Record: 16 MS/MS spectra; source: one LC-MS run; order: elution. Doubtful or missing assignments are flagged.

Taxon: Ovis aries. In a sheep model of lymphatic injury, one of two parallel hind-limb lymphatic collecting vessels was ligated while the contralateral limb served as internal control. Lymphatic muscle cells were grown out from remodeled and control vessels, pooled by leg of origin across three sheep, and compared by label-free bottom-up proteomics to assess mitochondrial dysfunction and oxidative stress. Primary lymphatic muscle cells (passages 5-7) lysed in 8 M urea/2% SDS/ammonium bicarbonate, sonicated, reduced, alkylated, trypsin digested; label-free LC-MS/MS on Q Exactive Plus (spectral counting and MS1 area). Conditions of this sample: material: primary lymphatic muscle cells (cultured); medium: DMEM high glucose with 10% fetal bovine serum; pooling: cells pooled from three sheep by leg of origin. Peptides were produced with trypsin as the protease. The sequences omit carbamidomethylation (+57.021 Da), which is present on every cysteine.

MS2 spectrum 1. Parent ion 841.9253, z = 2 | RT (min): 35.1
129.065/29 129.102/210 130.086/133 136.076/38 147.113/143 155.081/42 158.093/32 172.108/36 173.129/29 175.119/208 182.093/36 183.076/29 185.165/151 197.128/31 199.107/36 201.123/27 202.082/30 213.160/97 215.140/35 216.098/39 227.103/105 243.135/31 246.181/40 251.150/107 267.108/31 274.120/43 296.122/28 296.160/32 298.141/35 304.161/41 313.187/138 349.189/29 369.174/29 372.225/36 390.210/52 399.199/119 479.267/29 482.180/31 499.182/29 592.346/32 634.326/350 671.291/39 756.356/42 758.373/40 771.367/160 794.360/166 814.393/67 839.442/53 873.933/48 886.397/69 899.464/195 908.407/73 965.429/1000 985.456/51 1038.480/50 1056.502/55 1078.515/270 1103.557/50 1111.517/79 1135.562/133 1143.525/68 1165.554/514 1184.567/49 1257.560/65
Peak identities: 147.113 = y(1) | 246.181 = y(2) | 771.367 = y(7) | 886.397 = y(8) | 985.456 = y(9) | 1056.502 = y(10) | 1143.525 = y(11) | 1257.560 = y(12) | 313.187 = b(3) | 129.102 = y(1)-H2O | 130.086 = y(1)-NH3 | 1038.480 = y(10)-H2O | 182.093 = b(2)-H2O | 183.076 = b(2)-NH3 | 296.160 = b(3)-NH3 | 172.108 = a(2)
Likeliest peptide: QALLNSAVDHGSDEVK
Probability: 0.90
Elemental formula: C70H115N21O27; Theoretical neutral mass: 1681.8271 Da; Stretches of unproven order: Q1-L3, H10-E14
Probably mixed in: AGSDGESIGNCPFSQR/2 at m/z 841.36, with 129.065 = b(2) | 175.119 = y(1) | 216.098 = b(3) | 390.210 = y(3) | 634.326 = y(5) | 794.360 = y(6) | 908.407 = y(7) | 965.429 = y(8) | 1078.515 = y(9)

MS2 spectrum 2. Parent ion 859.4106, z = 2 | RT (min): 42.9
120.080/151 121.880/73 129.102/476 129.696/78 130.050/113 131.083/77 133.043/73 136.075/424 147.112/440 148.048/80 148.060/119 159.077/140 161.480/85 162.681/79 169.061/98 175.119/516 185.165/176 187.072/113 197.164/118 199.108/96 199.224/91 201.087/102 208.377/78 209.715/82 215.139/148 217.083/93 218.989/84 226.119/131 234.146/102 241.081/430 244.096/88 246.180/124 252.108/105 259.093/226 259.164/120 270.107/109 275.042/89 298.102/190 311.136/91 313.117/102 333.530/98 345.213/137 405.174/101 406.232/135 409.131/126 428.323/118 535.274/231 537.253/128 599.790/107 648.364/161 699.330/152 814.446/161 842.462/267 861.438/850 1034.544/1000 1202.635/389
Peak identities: 147.112 = y(1) | 234.146 = y(2) | 406.232 = y(4) | 535.274 = y(5) | 648.364 = y(6) | 1202.635 = y(12) | 187.072 = b(2) | 129.102 = y(1)-H2O | 169.061 = b(2)-H2O | 298.102 = b(3)-H2O | 159.077 = a(2)
Likeliest peptide: EGEEAGTGEPLLEATSK
Probability: 0.90
Elemental formula: C71H116N18O31; Theoretical neutral mass: 1716.8054 Da; Stretches of unproven order: E1-G2, E3-A5, G6-L11, A14-T15

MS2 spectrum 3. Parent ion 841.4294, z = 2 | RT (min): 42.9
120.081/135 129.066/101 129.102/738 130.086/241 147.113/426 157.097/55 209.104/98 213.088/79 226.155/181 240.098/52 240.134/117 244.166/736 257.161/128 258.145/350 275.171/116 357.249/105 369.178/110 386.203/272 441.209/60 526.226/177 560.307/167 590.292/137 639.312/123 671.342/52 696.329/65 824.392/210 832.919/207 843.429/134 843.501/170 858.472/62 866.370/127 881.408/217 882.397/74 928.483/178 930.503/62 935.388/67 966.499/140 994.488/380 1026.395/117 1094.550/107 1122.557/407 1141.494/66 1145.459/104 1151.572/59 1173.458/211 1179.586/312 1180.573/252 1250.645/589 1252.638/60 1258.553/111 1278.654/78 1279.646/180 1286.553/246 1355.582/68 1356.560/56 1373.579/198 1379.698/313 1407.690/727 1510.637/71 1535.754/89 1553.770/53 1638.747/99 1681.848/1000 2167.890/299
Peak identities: 147.113 = y(1) | 275.171 = y(2) | 560.307 = y(5) | 858.472 = y(8) | 526.226 = b(4) | 639.312 = b(5) | 696.329 = b(6) | 824.392 = b(7) | 881.408 = b(8) | 441.209 = b(8)²⁺ | 994.488 = b(9) | 1122.557 = b(10) | 1179.586 = b(11) | 590.292 = b(11)²⁺ | 1278.654 = b(12) | 1407.690 = b(13) | 1535.754 = b(14) | 129.102 = y(1)-H2O | 130.086 = y(1)-NH3 | 257.161 = y(2)-H2O | 258.145 = y(2)-NH3 | 386.203 = y(3)-H2O | 671.342 = y(6)-NH3 | 966.499 = a(9) | 1250.645 = a(12) | 1379.698 = a(13) | 832.919 = p-NH3²⁺ | 1681.848 = p
Likeliest peptide: [Gln->pyro-Glu]-QREELGQGLQGVEQK
Probability: 0.99
Elemental formula: C70H116N22O26; Theoretical neutral mass: 1680.8431 Da; Stretches of unproven order: Q1-E4

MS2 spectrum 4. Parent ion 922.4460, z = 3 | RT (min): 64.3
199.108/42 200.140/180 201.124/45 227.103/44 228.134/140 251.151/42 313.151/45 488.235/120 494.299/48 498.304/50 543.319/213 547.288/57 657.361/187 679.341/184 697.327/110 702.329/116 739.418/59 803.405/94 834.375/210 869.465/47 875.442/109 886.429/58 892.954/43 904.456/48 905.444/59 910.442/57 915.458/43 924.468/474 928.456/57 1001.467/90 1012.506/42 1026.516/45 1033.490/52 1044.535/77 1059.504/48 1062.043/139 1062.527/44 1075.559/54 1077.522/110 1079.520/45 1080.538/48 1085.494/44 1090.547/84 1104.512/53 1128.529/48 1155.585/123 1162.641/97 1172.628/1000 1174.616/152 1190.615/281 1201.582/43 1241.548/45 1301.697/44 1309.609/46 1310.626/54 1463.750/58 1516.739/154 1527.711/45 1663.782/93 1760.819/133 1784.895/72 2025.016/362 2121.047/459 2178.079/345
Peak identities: 498.304 = y(4) | 869.465 = y(7) | 1784.895 = y(15) | 892.954 = y(15)²⁺ | 928.456 = y(16)²⁺ | 1012.506 = y(18)²⁺ | 2121.047 = y(19) | 2178.079 = y(20) | 313.151 = b(4) | 1080.538 = y(20)-H2O²⁺
Likeliest peptide: GGPTGSMGPPAAPSSFRPEDELEHLTK
Probability: 0.90
Elemental formula: C119H185N33O41S; Theoretical neutral mass: 2764.3126 Da; Stretches of unproven order: G1-T4, G5-M7, P10-A11, P13-D20, E21-E23, H24-K27

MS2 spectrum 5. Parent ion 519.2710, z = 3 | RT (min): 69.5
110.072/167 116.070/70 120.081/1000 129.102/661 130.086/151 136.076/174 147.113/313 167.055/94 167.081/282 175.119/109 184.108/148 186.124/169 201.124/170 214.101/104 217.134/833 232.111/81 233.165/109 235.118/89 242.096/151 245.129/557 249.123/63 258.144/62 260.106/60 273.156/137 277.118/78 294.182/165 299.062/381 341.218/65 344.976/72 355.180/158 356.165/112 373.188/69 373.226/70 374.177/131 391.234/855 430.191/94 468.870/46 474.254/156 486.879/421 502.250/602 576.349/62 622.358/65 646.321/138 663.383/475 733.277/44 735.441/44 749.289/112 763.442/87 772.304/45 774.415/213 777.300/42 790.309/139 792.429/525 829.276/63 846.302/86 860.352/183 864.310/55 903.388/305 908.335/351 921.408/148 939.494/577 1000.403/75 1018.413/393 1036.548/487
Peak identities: 147.113 = y(1) | 294.182 = y(2) | 391.234 = y(3) | 576.349 = y(5) | 663.383 = y(6) | 792.429 = y(7) | 939.494 = y(8) | 1036.548 = y(9) | 260.106 = b(2) | 373.188 = b(3) | 129.102 = y(1)-H2O | 130.086 = y(1)-NH3 | 373.226 = y(3)-H2O | 774.415 = y(7)-H2O | 242.096 = b(2)-H2O | 355.180 = b(3)-H2O | 356.165 = b(3)-NH3 | 502.250 = b(4)-H2O | 232.111 = a(2) | 186.124 = GK internal | 217.134 = FP-CO internal | 245.129 = FP internal | 249.123 = FE-CO internal | 273.156 = SGK internal | 277.118 = FE internal | 646.321 = PFESGK internal | 120.081 = imm(F)
Likeliest peptide: QMLFPFESGKPFK
Probability: 0.99
Elemental formula: C75H110N16O18S; Theoretical neutral mass: 1554.7905 Da; Taxon: Ovis aries; Stretches of unproven order: Q1-M2, G9-K10

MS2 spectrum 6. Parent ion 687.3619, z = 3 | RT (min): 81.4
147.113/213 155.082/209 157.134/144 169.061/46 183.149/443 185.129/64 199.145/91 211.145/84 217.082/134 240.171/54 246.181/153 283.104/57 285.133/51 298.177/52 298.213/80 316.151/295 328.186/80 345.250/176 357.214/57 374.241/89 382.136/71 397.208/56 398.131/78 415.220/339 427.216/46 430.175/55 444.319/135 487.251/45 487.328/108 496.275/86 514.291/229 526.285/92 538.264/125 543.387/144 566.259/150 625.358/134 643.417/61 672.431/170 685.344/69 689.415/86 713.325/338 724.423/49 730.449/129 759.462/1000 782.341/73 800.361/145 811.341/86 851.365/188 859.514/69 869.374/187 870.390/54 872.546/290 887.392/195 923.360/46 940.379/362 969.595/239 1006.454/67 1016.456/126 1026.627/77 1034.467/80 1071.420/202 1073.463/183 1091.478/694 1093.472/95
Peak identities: 147.113 = y(1) | 246.181 = y(2) | 345.250 = y(3) | 444.319 = y(4) | 543.387 = y(5) | 672.431 = y(6) | 759.462 = y(7) | 872.546 = y(8) | 969.595 = y(9) | 1026.627 = y(10) | 185.129 = b(2) | 566.259 = b(5) | 713.325 = b(6) | 800.361 = b(7) | 887.392 = b(8) | 1034.467 = b(9) | 1091.478 = b(10) | 782.341 = b(7)-H2O | 869.374 = b(8)-H2O | 1016.456 = b(9)-H2O | 1073.463 = b(10)-H2O | 157.134 = a(2) | 538.264 = a(5) | 155.082 = GP internal | 183.149 = PI-CO internal | 199.145 = VV internal | 211.145 = PI internal | 217.082 = SE internal | 285.133 = HF internal | 298.177 = PIS internal | 298.213 = VVV internal | 316.151 = SEV internal | 328.186 = EVV internal | 382.136 = EDH internal | 415.220 = SEVV internal | 427.216 = PISE internal | 526.285 = PISEV internal | 625.358 = PISEVV internal
Likeliest peptide: ALEDHFSSFGPISEVVVVK
Probability: 0.99
Elemental formula: C95H146N22O29; Theoretical neutral mass: 2059.0626 Da; Stretches of unproven order: A1-L2, E3-H5

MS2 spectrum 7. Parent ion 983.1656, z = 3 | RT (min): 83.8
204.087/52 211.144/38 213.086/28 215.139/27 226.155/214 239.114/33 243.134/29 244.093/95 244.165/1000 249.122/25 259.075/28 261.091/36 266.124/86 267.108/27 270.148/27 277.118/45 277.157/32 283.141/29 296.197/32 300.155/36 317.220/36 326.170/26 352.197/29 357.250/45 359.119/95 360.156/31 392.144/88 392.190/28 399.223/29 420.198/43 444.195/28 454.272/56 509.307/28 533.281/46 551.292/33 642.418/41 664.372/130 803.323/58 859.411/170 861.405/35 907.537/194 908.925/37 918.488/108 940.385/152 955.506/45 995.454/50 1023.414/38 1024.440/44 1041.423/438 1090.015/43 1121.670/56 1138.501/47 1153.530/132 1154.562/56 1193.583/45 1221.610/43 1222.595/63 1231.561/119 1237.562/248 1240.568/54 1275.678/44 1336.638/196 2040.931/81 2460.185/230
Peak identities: 244.165 = y(2) | 357.250 = y(3) | 642.418 = y(6) | 907.537 = y(8) | 454.272 = y(8)²⁺ | 1121.670 = y(10) | 300.155 = b(3) | 803.323 = b(7) | 940.385 = b(8) | 1041.423 = b(9) | 1237.562 = b(11) | 1336.638 = b(12) | 2040.931 = b(18) | 1153.530 = b(20)²⁺ | 226.155 = y(2)-H2O | 1023.414 = b(9)-H2O | 211.144 = LP internal | 215.139 = TL internal | 239.114 = HT internal | 244.093 = DQ internal | 249.122 = FE-CO internal | 261.091 = ME internal | 266.124 = HQ internal | 267.108 = EH internal | 277.118 = FE internal | 296.197 = PVV internal | 352.197 = TLH internal | 359.119 = DQD internal | 392.144 = FED internal
Likeliest peptide: ALDQDMEHTPVVFEDVTLHQATLLPK
Probability: 0.90
Elemental formula: C131H207N33O42S; Theoretical neutral mass: 2946.4797 Da; Stretches of unproven order: A1-D3, Q4-E7, P10-V11, F13-V16, T17-L18, H19-Q20, A21-L23, P25-K26

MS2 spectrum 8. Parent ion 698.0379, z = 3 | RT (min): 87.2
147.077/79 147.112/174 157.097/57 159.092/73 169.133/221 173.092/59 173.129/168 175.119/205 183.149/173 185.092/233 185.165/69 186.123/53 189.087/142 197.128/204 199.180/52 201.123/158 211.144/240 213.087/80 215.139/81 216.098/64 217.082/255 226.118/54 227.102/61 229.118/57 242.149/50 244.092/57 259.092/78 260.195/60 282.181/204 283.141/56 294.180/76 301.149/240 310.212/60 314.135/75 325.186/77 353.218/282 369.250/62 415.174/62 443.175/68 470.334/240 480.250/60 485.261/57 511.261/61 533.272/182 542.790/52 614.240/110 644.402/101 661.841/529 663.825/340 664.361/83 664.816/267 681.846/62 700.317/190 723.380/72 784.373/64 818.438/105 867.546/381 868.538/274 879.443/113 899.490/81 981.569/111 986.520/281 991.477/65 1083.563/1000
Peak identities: 147.112 = y(1) | 260.195 = y(2) | 470.334 = y(4) | 899.490 = y(8) | 986.520 = y(9) | 1083.563 = y(10) | 217.082 = b(2) | 533.272 = y(10)-H2O²⁺ | 189.087 = a(2) | 282.181 = PLA internal | 294.180 = PVP internal | 310.212 = LPV internal | 314.135 = PSE internal | 325.186 = NPL internal | 353.218 = PLAA internal | 369.250 = LAAL internal | 443.175 = PSEE internal | 614.240 = PSEEGN internal
Likeliest peptide: SEMPLAALPVPSEEGNPLLK
Probability: 0.90
Elemental formula: C93H154N22O30S; Theoretical neutral mass: 2091.0922 Da; Stretches of unproven order: S1-E2, M3-V10, E13-N16, P17-L18

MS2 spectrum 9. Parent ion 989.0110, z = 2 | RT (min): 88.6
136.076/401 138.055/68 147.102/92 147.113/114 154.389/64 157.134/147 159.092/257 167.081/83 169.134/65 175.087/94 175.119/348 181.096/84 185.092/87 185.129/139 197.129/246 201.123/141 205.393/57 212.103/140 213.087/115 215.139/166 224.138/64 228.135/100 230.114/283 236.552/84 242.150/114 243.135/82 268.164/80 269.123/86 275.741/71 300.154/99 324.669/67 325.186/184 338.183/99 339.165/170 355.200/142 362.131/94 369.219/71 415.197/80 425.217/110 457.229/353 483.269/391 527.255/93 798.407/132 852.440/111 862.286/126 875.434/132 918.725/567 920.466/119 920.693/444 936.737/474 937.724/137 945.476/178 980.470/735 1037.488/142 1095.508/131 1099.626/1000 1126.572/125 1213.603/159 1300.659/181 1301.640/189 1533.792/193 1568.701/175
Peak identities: 175.119 = y(1) | 483.269 = y(4) | 798.407 = y(7) | 945.476 = y(8) | 1300.659 = y(11) | 185.129 = b(2) | 300.154 = b(3) | 157.134 = a(2) | 136.076 = imm(Y)
Likeliest peptide: AIDYTIQNIFESVPNPR
Probability: 0.90
Elemental formula: C89H137N23O28; Theoretical neutral mass: 1976.0003 Da; Stretches of unproven order: A1-I2, Y4-I6, Q7-I9, E11-V13, P14-P16

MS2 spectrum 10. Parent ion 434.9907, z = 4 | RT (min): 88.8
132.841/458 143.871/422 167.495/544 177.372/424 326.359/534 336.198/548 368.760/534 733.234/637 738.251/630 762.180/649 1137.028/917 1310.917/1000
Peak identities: nothing assigned
Likeliest peptide: TVPM[Oxidation]LLAKSRFSGEGK
Probability: 0.60

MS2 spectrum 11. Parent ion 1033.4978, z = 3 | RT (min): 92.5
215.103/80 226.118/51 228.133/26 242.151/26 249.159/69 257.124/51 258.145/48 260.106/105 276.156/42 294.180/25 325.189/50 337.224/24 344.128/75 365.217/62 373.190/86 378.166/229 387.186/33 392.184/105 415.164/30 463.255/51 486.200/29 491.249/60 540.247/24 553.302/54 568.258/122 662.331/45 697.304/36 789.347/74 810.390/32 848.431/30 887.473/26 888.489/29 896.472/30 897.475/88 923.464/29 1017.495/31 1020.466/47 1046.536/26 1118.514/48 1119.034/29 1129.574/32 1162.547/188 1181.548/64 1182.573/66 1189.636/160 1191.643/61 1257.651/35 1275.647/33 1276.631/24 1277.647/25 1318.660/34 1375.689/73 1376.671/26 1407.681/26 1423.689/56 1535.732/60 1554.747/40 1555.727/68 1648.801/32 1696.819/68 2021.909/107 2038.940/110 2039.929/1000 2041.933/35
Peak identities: 276.156 = y(2) | 568.258 = y(4) | 697.304 = y(5) | 810.390 = y(6) | 923.464 = y(7) | 1181.548 = y(9) | 1423.689 = y(11) | 1554.747 = y(12) | 1696.819 = y(14) | 2039.929 = y(17) | 1020.466 = y(17)²⁺ | 1118.514 = y(19)²⁺ | 215.103 = b(2) | 378.166 = b(3) | 491.249 = b(4) | 258.145 = y(2)-H2O | 387.186 = y(3)-H2O | 2021.909 = y(17)-H2O | 463.255 = a(4) | 242.151 = QL internal | 260.106 = MQ internal | 294.180 = PVP internal | 344.128 = PMD internal | 373.190 = IMQ internal | 392.184 = DYI internal | 415.164 = PMDA internal | 486.200 = PMDAA internal | 540.247 = PVPMD internal
Likeliest peptide: VDYIMQLPVPMDAAMNKEELLEYEEK
Probability: 0.99
Elemental formula: C137H216N30O45S3; Theoretical neutral mass: 3097.4698 Da; Stretches of unproven order: V1-D2, M5-L7, P8-V9, P10-D12, N16-K17, Y23-E24, E25-K26

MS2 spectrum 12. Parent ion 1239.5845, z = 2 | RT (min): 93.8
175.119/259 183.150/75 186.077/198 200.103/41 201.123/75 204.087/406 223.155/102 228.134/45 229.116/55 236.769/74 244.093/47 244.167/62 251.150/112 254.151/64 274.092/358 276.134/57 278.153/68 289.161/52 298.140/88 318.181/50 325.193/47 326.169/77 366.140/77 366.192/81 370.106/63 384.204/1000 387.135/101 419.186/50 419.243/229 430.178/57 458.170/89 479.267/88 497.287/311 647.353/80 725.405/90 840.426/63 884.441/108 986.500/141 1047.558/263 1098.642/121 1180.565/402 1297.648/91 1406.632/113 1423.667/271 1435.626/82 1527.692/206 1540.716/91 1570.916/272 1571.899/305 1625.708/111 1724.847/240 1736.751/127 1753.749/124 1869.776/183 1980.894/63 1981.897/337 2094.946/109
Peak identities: 175.119 = y(1) | 419.243 = y(3) | 647.353 = y(5) | 1180.565 = y(9) | 1423.667 = y(11) | 1625.708 = y(13) | 1753.749 = y(14) | 1981.897 = y(16) | 2094.946 = y(17) | 384.204 = b(3) | 497.287 = b(4) | 725.405 = b(6) | 1406.632 = y(11)-NH3 | 1736.751 = y(14)-NH3 | 366.192 = b(3)-H2O | 201.123 = LD-CO internal | 223.155 = HL-CO internal | 229.116 = LD internal | 244.093 = DQ internal | 251.150 = HL internal | 276.134 = FQ internal
Likeliest peptide: FVHLLDQSDQDFQEELDLMR
Probability: 0.90
Elemental formula: C108H164N28O37S; Theoretical neutral mass: 2477.1533 Da; Taxon: Ovis aries; Stretches of unproven order: F1-H3, L5-D6, S8-D9, Q10-D11, F12-E15, L16-D17, L18-M19

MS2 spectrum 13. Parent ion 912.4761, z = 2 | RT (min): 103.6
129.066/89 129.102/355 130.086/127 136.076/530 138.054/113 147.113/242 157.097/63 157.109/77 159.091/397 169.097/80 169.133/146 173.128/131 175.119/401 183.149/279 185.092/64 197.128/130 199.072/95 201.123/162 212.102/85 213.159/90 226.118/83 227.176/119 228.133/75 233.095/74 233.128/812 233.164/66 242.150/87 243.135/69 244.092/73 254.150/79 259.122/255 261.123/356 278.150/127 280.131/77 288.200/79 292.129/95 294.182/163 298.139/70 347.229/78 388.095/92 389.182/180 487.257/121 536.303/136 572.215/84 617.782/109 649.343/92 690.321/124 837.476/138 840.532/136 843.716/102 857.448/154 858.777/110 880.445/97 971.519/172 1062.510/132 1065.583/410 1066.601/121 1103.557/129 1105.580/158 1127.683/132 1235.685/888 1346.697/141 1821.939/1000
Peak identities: 147.113 = y(1) | 294.182 = y(2) | 536.303 = y(4) | 837.476 = y(7) | 1065.583 = y(9) | 1235.685 = y(11) | 298.139 = b(3) | 129.102 = y(1)-H2O | 130.086 = y(1)-NH3 | 280.131 = b(3)-H2O | 389.182 = PYQ internal | 136.076 = imm(Y)
Likeliest peptide: EAPYQGILDTSLELFK
Probability: 0.90
Elemental formula: C84H130N18O27; Theoretical neutral mass: 1822.9353 Da; Stretches of unproven order: E1-P3, Y4-Q5, G6-I7, L8-D9, T10-L12, E13-L14

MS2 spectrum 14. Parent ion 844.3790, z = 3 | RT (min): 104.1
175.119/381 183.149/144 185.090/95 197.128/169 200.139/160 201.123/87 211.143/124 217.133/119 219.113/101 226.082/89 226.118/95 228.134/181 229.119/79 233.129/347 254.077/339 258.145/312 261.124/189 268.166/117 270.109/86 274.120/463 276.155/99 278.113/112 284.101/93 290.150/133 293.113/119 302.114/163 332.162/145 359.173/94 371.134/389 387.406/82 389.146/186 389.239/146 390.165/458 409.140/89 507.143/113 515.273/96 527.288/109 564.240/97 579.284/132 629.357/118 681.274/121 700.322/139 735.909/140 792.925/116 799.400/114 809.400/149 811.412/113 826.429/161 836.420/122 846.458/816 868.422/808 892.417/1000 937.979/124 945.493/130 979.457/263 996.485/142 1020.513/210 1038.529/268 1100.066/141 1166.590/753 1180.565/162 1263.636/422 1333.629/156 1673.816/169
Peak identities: 276.155 = y(2) | 389.239 = y(3) | 868.422 = y(8) | 996.485 = y(9) | 1166.590 = y(11) | 302.114 = b(2) | 389.146 = b(3) | 258.145 = y(2)-H2O | 979.457 = y(9)-NH3 | 284.101 = b(2)-H2O | 371.134 = b(3)-H2O | 274.120 = a(2) | 332.162 = SFP internal | 390.165 = PYE internal
Likeliest peptide: DWSFPYEYNYGLQGGMSFLEK
Probability: 0.90
Elemental formula: C119H159N25O35S; Theoretical neutral mass: 2530.1151 Da; Stretches of unproven order: D1-W2, F4-Y10, G11-L12, G14-F18, E20-K21

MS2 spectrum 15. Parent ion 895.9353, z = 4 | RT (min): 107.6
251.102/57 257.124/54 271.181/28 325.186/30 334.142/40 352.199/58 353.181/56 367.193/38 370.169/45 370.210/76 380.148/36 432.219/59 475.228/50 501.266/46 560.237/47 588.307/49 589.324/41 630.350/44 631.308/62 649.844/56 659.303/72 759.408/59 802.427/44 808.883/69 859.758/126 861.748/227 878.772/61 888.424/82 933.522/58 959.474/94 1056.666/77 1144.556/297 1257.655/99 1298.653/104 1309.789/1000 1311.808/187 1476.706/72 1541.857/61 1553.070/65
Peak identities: 432.219 = y(3) | 630.350 = y(5) | 759.408 = y(6) | 959.474 = y(8) | 1144.556 = y(10) | 1257.655 = y(11) | 501.266 = b(6) | 802.427 = b(9) | 370.169 = b(5)-H2O | 257.124 = GQA internal | 370.210 = LGQA internal
Likeliest peptide: ASGATILSTLANLEGEETFEASMLGQAEEVVQER
Probability: 0.60

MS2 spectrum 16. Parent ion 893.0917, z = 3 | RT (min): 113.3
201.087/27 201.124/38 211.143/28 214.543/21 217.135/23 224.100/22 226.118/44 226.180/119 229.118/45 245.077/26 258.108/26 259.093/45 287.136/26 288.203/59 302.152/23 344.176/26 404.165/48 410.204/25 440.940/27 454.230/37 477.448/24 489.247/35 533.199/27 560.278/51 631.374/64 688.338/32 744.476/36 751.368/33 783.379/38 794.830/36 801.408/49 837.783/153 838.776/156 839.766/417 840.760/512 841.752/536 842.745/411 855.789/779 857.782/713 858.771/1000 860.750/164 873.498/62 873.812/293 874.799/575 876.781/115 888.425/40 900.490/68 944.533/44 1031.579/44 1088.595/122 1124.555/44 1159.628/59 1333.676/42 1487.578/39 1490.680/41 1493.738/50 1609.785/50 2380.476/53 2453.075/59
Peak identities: 288.203 = y(2) | 631.374 = y(5) | 873.498 = y(7) | 944.533 = y(8) | 1031.579 = y(9) | 1088.595 = y(10) | 1159.628 = y(11) | 1333.676 = y(13) | 1493.738 = y(14) | 1124.555 = y(21)²⁺ | 226.118 = b(3)-H2O
Likeliest peptide: ATAGEAGQFHVDCSSAGSAELTIEIR
Probability: 0.90
Elemental formula: C111H177N33O42S; Theoretical neutral mass: 2676.2450 Da; Stretches of unproven order: A1-E5, A6-D12, E20-L21, T22-E24, I25-R26